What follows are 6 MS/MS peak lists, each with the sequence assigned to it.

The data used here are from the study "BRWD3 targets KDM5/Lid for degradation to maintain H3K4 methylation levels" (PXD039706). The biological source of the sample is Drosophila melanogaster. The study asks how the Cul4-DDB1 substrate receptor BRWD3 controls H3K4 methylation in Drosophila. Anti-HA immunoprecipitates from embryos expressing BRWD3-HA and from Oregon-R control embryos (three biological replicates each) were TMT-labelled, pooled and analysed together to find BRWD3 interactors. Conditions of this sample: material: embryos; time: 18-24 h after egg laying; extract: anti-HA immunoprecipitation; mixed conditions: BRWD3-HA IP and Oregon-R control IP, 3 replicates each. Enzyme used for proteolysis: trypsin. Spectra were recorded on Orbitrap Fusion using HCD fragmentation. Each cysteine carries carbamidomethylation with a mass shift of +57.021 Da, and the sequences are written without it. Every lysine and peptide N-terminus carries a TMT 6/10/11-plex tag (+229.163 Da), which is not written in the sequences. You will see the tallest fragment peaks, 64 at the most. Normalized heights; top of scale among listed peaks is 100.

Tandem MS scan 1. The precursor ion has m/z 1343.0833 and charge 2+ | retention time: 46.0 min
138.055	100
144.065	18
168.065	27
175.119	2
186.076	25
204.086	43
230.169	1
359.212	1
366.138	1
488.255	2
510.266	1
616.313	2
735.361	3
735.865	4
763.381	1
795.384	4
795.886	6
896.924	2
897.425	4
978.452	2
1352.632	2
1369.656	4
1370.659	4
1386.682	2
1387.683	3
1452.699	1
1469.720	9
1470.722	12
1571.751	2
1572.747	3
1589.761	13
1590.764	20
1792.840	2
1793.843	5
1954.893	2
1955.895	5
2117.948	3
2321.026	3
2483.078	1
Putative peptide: EEQFN[Glycan:HexNAc4Hex3]STFR
Reliability: 90%
Molecular formula: C108[13C]4H174N19[15N]O55
Theoretical neutral mass: 2684.1538 Da
Marked peaks: 138.055 [HexNAc fragment oxonium] | 144.065 [HexNAc fragment oxonium] | 168.065 [HexNAc-2H2O oxonium] | 175.119 [y1] | 186.076 [HexNAc-H2O oxonium] | 204.086 [HexNAc oxonium] | 230.169 [intact tag] | 359.212 [b1] | 366.138 [HexHexNAc oxonium] | 488.255 [b2] | 510.266 [y4] | 616.313 [b3] | 763.381 [b4] | 795.384 [Y1++] | 795.886 [Y1++ isotope] | 896.924 [Y2++] | 897.425 [Y2++ isotope] | 1386.682 [Y0] | 1387.683 [Y0 isotope] | 1589.761 [Y1] | 1590.764 [Y1 isotope] | 1792.840 [Y2] | 1954.893 [Y3]

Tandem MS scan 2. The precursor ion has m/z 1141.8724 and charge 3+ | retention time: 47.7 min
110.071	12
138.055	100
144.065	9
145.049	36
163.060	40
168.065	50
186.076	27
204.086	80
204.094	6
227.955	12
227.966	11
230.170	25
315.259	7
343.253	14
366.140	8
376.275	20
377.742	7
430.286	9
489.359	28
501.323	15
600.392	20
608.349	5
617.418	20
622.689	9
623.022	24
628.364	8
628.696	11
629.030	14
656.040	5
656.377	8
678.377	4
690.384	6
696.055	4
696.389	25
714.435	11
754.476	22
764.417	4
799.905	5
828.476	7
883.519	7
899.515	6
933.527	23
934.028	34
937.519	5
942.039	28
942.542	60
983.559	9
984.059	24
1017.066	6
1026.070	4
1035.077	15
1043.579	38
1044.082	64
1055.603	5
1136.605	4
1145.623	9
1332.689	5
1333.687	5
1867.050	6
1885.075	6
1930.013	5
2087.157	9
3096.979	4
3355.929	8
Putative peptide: ISAVNN[Glycan:HexNAc2Hex7]ATEHQLK
Reliability: 90%
Molecular formula: C134[13C]8H237N23[15N]2O70
Theoretical neutral mass: 3422.5963 Da
Marked peaks: 110.071 [Imm-H] | 138.055 [HexNAc fragment oxonium] | 144.065 [HexNAc fragment oxonium] | 168.065 [HexNAc-2H2O oxonium] | 186.076 [HexNAc-H2O oxonium] | 204.086 [HexNAc oxonium] | 230.170 [intact tag] | 315.259 [a1] | 343.253 [b1] | 366.140 [HexHexNAc oxonium] | 376.275 [y1] | 377.742 [y4++] | 430.286 [b2] | 489.359 [y2] | 501.323 [b3] | 600.392 [b4] | 617.418 [y3] | 628.364 [Y0+++] | 628.696 [Y0+++ isotope] | 629.030 [Y0+++ 2nd isotope] | 696.055 [Y1+++] | 714.435 [b5] | 754.476 [y4] | 828.476 [b6] | 883.519 [y5] | 899.515 [b7] | 942.039 [Y0++] | 942.542 [Y0++ isotope] | 1043.579 [Y1++] | 1044.082 [Y1++ isotope] | 1055.603 [y7]

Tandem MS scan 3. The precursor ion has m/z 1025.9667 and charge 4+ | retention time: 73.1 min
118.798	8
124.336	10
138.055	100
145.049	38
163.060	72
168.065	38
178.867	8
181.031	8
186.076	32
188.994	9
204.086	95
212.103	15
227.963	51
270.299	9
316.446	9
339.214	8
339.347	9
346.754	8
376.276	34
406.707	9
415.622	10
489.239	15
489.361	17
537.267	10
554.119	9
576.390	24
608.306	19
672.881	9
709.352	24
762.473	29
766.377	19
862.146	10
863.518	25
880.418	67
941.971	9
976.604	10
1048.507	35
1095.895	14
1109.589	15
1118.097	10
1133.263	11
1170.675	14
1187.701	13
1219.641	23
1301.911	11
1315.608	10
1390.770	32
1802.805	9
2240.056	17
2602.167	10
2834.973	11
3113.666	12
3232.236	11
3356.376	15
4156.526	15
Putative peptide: CFATGNPAPN[Glycan:HexNAc2Hex9]ITWSLK isolated at M+1
Reliability: 90%
Molecular formula: C166[13C]8H277N25[15N]2O82S
Theoretical neutral mass: 4098.8265 Da
Marked peaks: 138.055 [HexNAc fragment oxonium] | 168.065 [HexNAc-2H2O oxonium] | 186.076 [HexNAc-H2O oxonium] | 204.086 [HexNAc oxonium] | 212.103 [int NP] | 376.276 [y1] | 489.361 [y2] | 537.267 [b2] | 576.390 [y3] | 608.306 [b3] | 709.352 [b4] | 762.473 [y4] | 766.377 [b5] | 863.518 [y5] | 880.418 [b6] | 976.604 [y6] | 1048.507 [b8] | 1118.097 [Y0++] | 1170.675 [y8-NH3] | 1187.701 [y8] | 1219.641 [Y1++]

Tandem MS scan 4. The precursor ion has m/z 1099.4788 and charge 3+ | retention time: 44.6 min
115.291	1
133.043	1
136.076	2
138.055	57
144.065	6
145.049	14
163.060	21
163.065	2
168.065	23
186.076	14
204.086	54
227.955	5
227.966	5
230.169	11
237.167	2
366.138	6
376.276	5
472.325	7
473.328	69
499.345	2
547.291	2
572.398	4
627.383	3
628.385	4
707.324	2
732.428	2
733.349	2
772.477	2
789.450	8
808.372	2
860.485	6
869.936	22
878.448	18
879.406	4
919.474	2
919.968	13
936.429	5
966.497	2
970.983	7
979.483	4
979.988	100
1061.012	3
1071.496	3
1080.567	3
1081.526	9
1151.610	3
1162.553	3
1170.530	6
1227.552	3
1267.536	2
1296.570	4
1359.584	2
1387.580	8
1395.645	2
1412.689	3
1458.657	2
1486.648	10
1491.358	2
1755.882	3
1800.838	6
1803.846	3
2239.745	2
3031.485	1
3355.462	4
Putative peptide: N[Glycan:HexNAc2Hex7]CTAGYAGCVPK
Reliability: 90%
Molecular formula: C127[13C]8H220N20[15N]2O67S2
Theoretical neutral mass: 3295.4135 Da
Marked peaks: 133.043 [Imm-C(cam)] | 136.076 [Imm-Y] | 138.055 [HexNAc fragment oxonium] | 144.065 [HexNAc fragment oxonium] | 168.065 [HexNAc-2H2O oxonium] | 186.076 [HexNAc-H2O oxonium] | 204.086 [HexNAc oxonium] | 230.169 [intact tag] | 237.167 [y2++] | 366.138 [HexHexNAc oxonium] | 376.276 [y1] | 473.328 [y2] | 572.398 [y3] | 732.428 [y4] | 733.349 [b5] | 789.450 [y5] | 860.485 [y6] | 878.448 [Y0++] | 979.988 [Y1++] | 1080.567 [y8] | 1081.526 [Y2++] | 1151.610 [y9] | 1162.553 [Y3++] | 1412.689 [y11] | 1755.882 [Y0]

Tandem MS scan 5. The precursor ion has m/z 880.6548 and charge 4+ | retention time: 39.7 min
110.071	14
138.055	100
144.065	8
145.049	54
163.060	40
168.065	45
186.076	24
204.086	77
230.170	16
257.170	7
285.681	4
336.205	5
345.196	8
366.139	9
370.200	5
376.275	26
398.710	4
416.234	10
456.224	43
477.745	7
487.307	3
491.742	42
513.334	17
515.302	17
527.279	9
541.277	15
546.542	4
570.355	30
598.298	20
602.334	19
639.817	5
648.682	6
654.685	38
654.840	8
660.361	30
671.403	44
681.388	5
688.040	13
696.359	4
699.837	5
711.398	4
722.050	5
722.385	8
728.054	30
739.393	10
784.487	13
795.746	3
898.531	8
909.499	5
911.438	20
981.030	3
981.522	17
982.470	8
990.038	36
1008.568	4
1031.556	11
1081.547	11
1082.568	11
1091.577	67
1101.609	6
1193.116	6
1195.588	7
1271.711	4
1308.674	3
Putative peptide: DAVSHGDAVN[Glycan:HexNAc2Hex7]ITGHK
Reliability: 90%
Molecular formula: C137[13C]8H237N25[15N]2O72
Theoretical neutral mass: 3518.5923 Da
Marked peaks: 110.071 [Imm-H] | 138.055 [HexNAc fragment oxonium] | 144.065 [HexNAc fragment oxonium] | 168.065 [HexNAc-2H2O oxonium] | 186.076 [HexNAc-H2O oxonium] | 204.086 [HexNAc oxonium] | 230.170 [intact tag] | 257.170 [y2++] | 285.681 [y3++] | 336.205 [y4++] | 345.196 [b1] | 366.139 [HexHexNAc oxonium] | 370.200 [b5++] | 376.275 [y1] | 398.710 [b6++] | 416.234 [b2] | 456.224 [b7++] | 487.307 [a3] | 491.742 [b8++] | 513.334 [y2] | 515.302 [b3] | 541.277 [b9++] | 570.355 [y3] | 598.298 [b10++] | 602.334 [b4] | 654.840 [b11++] | 660.361 [Y0+++] | 671.403 [y4] | 696.359 [b12-H2O++] | 711.398 [a5] | 728.054 [Y1+++] | 739.393 [b5] | 784.487 [y5] | 795.746 [Y2+++] | 898.531 [y6] | 911.438 [b7] | 982.470 [b8] | 990.038 [Y0++] | 1081.547 [b9] | 1091.577 [Y1++] | 1193.116 [Y2++] | 1195.588 [b10] | 1308.674 [b11]

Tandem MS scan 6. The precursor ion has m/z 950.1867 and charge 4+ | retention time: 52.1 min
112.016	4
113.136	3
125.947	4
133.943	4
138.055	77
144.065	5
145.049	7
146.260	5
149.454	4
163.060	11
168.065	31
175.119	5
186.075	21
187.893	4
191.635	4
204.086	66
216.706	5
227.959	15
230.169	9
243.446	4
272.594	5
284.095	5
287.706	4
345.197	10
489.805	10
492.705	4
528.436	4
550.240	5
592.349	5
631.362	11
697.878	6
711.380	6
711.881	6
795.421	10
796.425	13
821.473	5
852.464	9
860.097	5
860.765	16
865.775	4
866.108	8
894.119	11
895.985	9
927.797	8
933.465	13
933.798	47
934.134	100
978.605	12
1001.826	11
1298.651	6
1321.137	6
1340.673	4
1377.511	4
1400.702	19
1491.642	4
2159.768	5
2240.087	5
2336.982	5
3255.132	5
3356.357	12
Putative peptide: DIYKPGECPALSANASGCAR, glycosylated (about 1200 Da of glycan, composition uncertain), taking the precursor as the M+2 isotope peak
Reliability: 90%
Marked peaks: 138.055 [HexNAc fragment oxonium] | 144.065 [HexNAc fragment oxonium] | 168.065 [HexNAc-2H2O oxonium] | 175.119 [y1] | 186.075 [HexNAc-H2O oxonium] | 204.086 [HexNAc oxonium] | 230.169 [intact tag] | 345.197 [b1] | 489.805 [b4++] | 550.240 [y5] | 631.362 [b7++] | 711.380 [b8++] | 711.881 [b8++ isotope] | 795.421 [b10++] | 865.775 [Y0+++] | 866.108 [Y0+++ isotope] | 933.465 [Y1+++] | 978.605 [b4]